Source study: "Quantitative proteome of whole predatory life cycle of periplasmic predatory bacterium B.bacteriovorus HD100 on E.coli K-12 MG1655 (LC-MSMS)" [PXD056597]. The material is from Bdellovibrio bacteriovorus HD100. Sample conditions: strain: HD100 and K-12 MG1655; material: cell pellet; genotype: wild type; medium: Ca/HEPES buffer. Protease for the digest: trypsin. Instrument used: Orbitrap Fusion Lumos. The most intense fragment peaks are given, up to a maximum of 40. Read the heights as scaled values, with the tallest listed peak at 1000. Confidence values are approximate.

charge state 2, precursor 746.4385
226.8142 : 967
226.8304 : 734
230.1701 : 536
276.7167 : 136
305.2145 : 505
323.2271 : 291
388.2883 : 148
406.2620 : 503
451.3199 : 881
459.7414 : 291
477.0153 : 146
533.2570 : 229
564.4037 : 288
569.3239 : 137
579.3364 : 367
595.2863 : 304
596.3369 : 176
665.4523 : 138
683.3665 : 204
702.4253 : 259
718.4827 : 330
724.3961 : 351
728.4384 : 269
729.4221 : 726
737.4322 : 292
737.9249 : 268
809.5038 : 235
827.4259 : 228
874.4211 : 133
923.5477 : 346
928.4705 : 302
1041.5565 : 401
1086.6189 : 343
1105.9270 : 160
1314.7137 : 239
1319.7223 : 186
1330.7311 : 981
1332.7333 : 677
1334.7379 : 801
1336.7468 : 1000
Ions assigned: y_1 +K(+304.21) 451.3199; y_2 +L 564.4037; y_3 +T 665.4523; y_5 +GS 809.5038; y_6 +N 923.5477; y_7 +Y 1086.6189; b_1 +(+304.21)-T 406.2620; b_2 +Y 569.3239; b_3 +N 683.3665; b_5 +GS 827.4259; b_6 +T 928.4705; b_7 +L 1041.5565; p-H2O²⁺ 737.4322; p-NH3²⁺ 737.9249; tag ion 305.2145
Shortlist:
  (+304.21)-TYNGSTLK(+304.21) 0.99
Theoretical neutral mass: 1490.8590 Da
Precursor error: +2.3 ppm
Bonds covered: 6 of 7
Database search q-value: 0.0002
From protein: Adhesin domain-containing protein (Bd3310, Q6MI60)
Protein positions: 78-85
Precursor neutral mass: 1490.862 Da
Order not shown by the fragments: G4-S5